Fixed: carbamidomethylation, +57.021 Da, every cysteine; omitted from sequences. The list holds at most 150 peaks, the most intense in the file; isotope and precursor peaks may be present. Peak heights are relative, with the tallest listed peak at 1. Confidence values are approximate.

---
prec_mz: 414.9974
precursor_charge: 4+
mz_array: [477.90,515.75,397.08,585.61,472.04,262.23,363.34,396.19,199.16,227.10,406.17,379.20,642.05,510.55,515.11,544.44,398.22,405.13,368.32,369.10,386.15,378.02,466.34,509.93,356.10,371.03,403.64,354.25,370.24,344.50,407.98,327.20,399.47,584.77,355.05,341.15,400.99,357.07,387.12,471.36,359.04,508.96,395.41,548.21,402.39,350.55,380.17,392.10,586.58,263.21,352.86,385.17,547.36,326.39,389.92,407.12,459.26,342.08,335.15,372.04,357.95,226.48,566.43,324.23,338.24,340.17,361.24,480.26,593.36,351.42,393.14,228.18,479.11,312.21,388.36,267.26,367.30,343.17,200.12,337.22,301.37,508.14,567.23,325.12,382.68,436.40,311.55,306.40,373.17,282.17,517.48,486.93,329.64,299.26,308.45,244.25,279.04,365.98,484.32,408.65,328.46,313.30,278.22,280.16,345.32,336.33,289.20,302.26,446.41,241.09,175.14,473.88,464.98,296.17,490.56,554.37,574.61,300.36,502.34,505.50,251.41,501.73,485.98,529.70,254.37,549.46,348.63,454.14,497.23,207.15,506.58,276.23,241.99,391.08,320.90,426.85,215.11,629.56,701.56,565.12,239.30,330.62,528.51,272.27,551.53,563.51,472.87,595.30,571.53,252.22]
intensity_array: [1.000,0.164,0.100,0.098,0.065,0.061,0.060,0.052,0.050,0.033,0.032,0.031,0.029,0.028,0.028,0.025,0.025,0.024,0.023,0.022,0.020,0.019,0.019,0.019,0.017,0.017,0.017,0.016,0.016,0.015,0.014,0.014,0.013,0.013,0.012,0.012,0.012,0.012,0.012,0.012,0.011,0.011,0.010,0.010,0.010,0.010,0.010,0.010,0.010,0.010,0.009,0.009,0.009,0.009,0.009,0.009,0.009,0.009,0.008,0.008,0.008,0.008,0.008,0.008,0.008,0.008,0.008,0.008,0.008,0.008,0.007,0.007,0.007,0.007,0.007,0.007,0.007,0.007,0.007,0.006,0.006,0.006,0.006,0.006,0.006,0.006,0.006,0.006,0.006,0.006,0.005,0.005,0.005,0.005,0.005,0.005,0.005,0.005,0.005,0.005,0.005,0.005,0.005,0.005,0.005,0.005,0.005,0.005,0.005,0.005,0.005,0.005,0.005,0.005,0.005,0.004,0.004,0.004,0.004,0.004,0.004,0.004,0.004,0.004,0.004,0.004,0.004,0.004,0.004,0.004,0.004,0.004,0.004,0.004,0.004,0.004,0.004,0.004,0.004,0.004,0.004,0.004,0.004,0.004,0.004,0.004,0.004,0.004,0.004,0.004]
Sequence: IIGNKLTLKGEIDSR, probability 98%
Molecular formula: C72H129N21O23
Calculated mass: 1655.9570 Da
Error: +2.1 ppm
Matched intensity: 45%
Backbone bonds with an ion: 3 of 14
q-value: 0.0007
Precursor neutral mass: 1655.960 Da
Order taken from the database: G3-D13, S14-R15
Annotated peaks:
477.90  y13^3+
515.75  y14^3+
262.23  y2
199.16  a2
227.10  b2

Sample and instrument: organism=Mus musculus. The sample: run type: fraction series; material: bone marrow-derived macrophage conditioned medium; medium: serum-free medium; time: 24 hours culture; extract: SDS-PAGE gel slices, in-gel trypsin digest. Proteolysis was carried out with trypsin. Mass spectrometer used: LTQ Orbitrap. The fragment scans are low resolution (about ±0.5 m/z).